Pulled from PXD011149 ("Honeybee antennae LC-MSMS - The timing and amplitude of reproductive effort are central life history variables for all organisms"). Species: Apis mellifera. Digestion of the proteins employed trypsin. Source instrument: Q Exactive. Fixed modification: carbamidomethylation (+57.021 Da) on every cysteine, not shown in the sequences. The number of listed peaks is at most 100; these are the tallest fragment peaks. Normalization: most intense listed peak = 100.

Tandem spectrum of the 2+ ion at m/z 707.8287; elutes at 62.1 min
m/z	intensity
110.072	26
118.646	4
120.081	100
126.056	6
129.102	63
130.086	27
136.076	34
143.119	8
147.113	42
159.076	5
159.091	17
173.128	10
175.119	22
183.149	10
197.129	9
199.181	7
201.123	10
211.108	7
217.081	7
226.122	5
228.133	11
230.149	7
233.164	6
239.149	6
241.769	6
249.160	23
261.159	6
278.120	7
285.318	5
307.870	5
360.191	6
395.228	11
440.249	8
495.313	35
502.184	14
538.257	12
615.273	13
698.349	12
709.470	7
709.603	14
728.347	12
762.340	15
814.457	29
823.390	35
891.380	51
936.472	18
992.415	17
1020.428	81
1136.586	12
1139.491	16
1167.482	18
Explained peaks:
mz,ion
120.08,immonium F
1020.43,b8
129.10,y1-H2O
891.38,b7
147.11,y1
130.09,y1-NH3
1167.48,b9
1139.49,a9
762.34,b6
502.18,b4
615.27,b5
395.23,y3
230.15,y2-H2O
233.16,internal LF-CO
261.16,internal LF
Call: DRDDLFEEFTK - almost certain
PTMs: none; Elemental formula: C62H91N15O23; Calculated mass: 1413.6412 Da; Error: +1.1 ppm; Matched intensity: 50%; Bond coverage: 7 of 10; From protein: Heterogeneous nuclear ribonucleoprotein R isoform X2 (LOC408775, A0A7M7L337); Organism: Apis mellifera; Observed mass: 1413.643 Da